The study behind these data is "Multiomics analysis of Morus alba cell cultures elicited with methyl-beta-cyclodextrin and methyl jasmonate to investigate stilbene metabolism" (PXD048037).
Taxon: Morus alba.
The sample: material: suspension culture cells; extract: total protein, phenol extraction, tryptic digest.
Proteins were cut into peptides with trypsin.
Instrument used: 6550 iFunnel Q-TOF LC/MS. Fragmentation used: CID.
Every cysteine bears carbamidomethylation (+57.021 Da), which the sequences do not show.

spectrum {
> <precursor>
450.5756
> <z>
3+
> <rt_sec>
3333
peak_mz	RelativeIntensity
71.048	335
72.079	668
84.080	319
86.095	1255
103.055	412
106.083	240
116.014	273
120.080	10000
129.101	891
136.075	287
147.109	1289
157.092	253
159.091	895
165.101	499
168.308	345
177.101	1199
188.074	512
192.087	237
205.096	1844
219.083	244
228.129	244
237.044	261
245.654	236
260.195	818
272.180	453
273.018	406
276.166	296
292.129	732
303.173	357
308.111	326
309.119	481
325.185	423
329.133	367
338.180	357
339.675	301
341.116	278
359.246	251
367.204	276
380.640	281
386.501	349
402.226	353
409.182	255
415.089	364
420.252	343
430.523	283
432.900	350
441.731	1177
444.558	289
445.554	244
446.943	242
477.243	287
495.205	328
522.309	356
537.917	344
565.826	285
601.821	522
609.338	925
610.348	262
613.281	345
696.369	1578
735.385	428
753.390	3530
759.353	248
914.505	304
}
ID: FCKPNLIWSGK 85%
Modified residues: only the fixed ones
Monoisotopic mass: 1348.6962 Da
Precursor mass error: +6.5 ppm
Share of listed intensity explained: 35%
Bonds covered: 4 of 10
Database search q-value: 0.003
From protein: Phosphoserine aminotransferase (L484_026578, W9SMR2)
Labelled peaks: 84.08 (K-NH3 immonium), 86.10 (L/I immonium), 120.08 (F immonium), 129.10 (y1-H2O), 159.09 (W immonium), 308.11 (b2), 325.19 (int PNL), 477.24 (y4), 601.82 (y10 2+), 914.51 (y8)
Likely also present: FGSYWIK/2 at m/z 450.74, with 205.10 (b2), 260.20 (y2), 292.13 (b3), 609.34 (y4), 696.37 (y5), 753.39 (y6)